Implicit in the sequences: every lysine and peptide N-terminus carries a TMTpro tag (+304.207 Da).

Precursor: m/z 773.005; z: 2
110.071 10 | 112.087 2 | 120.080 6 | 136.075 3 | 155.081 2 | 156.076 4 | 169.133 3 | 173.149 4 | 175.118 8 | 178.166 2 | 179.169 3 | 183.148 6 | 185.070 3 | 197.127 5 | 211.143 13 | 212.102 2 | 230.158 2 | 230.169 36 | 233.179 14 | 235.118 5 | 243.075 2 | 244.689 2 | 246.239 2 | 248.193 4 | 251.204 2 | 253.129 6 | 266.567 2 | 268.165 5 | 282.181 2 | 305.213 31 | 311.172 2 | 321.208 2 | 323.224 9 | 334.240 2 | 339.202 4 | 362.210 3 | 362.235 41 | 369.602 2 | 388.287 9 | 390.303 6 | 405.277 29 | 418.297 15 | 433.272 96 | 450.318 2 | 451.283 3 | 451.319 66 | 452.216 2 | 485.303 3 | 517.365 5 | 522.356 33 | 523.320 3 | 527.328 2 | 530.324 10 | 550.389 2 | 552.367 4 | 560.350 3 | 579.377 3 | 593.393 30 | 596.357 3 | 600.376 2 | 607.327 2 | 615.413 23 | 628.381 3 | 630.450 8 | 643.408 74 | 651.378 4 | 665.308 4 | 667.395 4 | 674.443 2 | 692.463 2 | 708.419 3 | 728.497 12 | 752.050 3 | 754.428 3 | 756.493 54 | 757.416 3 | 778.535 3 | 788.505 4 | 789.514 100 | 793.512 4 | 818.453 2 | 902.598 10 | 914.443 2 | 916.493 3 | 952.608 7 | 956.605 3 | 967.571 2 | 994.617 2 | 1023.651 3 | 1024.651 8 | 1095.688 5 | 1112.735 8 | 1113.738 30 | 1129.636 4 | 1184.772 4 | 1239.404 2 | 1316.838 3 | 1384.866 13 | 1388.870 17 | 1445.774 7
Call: GAPIIPVAAK - confident
Mods: only the fixed ones | Bond coverage: 9 of 9 | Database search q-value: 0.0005 | Protein match: Selenocysteine-specific elongation factor (Eefsec, Q9JHW4) | Residues: 164-173
Peaks accounted for: 451.319 (y1), 522.356 (y2), 593.393 (y3), 692.463 (y4), 789.514 (y5), 902.598 (y6), 1112.735 (y8), 362.235 (b1), 433.272 (b2), 530.324 (b3), 643.408 (b4), 756.493 (b5), 952.608 (b7), 1023.651 (b8), 334.240 (a1), 405.277 (a2), 615.413 (a4), 728.497 (a5), 169.133 (internal-PV-CO), 183.148 (internal-PI-CO), 197.127 (internal-PV), 211.143 (internal-PI), 268.165 (internal-PVA), 282.181 (internal-API), 339.202 (internal-PVAA), 305.213 (whole tag)

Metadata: The biological material was derived from Mus musculus. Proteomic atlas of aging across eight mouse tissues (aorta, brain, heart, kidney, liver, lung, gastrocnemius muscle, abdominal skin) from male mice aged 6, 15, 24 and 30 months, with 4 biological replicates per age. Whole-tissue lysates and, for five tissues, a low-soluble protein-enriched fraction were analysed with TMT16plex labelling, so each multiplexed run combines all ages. Conditions of this sample: strain: C57BL/6J; genotype: wild type; mixed in run: ages 6, 15, 24 and 30 months. Peptides were generated by digestion with trypsin. Acquisition was done on Orbitrap Fusion Lumos.